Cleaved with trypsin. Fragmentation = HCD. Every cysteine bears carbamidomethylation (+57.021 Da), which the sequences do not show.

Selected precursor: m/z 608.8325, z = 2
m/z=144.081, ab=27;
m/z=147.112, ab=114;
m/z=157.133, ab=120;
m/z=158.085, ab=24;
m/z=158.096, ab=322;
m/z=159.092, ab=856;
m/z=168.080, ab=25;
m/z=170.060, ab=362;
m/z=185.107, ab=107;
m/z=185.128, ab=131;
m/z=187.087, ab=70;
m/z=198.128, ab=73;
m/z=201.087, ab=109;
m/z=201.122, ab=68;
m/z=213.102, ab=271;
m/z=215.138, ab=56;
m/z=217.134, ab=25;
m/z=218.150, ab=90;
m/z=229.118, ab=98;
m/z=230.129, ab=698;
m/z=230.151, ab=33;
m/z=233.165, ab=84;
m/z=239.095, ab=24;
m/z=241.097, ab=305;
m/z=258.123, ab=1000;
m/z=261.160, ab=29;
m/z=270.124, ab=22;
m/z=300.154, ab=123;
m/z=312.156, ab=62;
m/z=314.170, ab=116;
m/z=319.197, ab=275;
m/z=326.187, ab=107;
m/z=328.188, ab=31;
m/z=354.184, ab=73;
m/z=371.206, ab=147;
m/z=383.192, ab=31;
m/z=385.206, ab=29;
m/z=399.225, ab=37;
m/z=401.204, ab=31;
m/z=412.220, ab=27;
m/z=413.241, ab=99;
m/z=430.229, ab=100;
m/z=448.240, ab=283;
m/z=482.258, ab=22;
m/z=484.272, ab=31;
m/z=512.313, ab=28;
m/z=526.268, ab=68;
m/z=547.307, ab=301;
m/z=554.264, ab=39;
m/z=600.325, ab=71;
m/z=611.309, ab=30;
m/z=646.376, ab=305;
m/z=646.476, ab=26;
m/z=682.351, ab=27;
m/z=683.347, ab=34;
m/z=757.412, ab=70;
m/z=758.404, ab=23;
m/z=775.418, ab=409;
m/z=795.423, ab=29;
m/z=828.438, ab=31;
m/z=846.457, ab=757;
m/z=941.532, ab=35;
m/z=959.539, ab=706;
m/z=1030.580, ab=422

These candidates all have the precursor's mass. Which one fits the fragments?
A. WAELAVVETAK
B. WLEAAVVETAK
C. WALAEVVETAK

C fits best. Counting the matched b and y ions gives 9 for A, 7 for B and 12 for C.

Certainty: very strong, 99%
Interpreted peaks: 147.112 = y1 | 157.133 = internal AL-CO | 159.092 = imm W | 185.128 = internal AL | 201.087 = internal AE | 201.122 = y2-NH3 | 218.150 = y2 | 229.118 = internal EV | 230.129 = a2 | 258.123 = b2 | 300.154 = internal AEV | 314.170 = internal LAE | 319.197 = y3 | 328.188 = internal EVV | 371.206 = b3 | 385.206 = internal ALAE | 399.225 = internal AEVV | 401.204 = internal VETA | 413.241 = internal LAEV | 430.229 = y4-H2O | 448.240 = y4 | 547.307 = y5 | 646.376 = y6 | 757.412 = y7-H2O | 775.418 = y7 | 828.438 = y8-H2O | 846.457 = y8 | 941.532 = y9-H2O | 959.539 = y9 | 1030.580 = y10